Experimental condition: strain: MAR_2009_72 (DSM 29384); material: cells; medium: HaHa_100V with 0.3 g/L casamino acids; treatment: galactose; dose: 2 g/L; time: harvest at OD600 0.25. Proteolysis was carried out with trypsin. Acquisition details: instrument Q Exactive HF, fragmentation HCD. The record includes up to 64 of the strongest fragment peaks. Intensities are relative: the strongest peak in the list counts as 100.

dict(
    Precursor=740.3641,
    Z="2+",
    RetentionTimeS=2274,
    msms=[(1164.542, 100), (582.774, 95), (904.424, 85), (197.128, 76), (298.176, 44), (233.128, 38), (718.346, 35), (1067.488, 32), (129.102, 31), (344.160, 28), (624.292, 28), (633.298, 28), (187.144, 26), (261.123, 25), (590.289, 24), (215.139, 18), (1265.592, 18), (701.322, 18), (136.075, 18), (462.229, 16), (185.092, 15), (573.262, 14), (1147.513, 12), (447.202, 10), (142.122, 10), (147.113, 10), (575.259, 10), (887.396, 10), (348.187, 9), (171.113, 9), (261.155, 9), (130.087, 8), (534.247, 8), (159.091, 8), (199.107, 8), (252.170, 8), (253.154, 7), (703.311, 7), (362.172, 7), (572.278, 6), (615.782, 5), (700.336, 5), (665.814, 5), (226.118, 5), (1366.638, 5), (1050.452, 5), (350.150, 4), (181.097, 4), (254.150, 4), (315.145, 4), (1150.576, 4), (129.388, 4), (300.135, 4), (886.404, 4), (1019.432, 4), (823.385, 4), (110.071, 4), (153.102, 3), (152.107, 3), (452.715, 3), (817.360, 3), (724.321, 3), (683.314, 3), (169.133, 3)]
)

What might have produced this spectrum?
- ITTPYWQQNSNK 0.99

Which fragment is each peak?
129.10 = y1-H2O | 130.09 = y1-NH3 | 136.08 = imm Y | 147.11 = y1 | 159.09 = imm W | 171.11 = internal TP-CO | 181.10 = internal TP-H2O | 187.14 = a2 | 197.13 = b2-H2O | 199.11 = internal TP | 215.14 = b2 | 233.13 = internal PY-CO | 261.12 = internal PY | 261.16 = y2 | 298.18 = b3-H2O | 315.15 = internal WQ | 344.16 = internal TPY-H2O | 348.19 = y3 | 350.15 = internal YW | 362.17 = internal TPY | 447.20 = internal PYW | 452.72 = y7++ | 462.23 = y4 | 534.25 = y8++ | 572.28 = y5-H2O | 573.26 = y5-NH3 | 575.26 = internal PYWQ | 582.77 = y9++ | 590.29 = y5 | 624.29 = y10-H2O++ | 633.30 = y10++ | 700.34 = y6-H2O | 701.32 = y6-NH3 | 718.35 = y6 | 817.36 = internal PYWQQN | 887.40 = y7-NH3 | 904.42 = y7 | 1067.49 = y8 | 1147.51 = y9-NH3 | 1164.54 = y9 | 1265.59 = y10 | 1366.64 = y11

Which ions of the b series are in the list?
b2.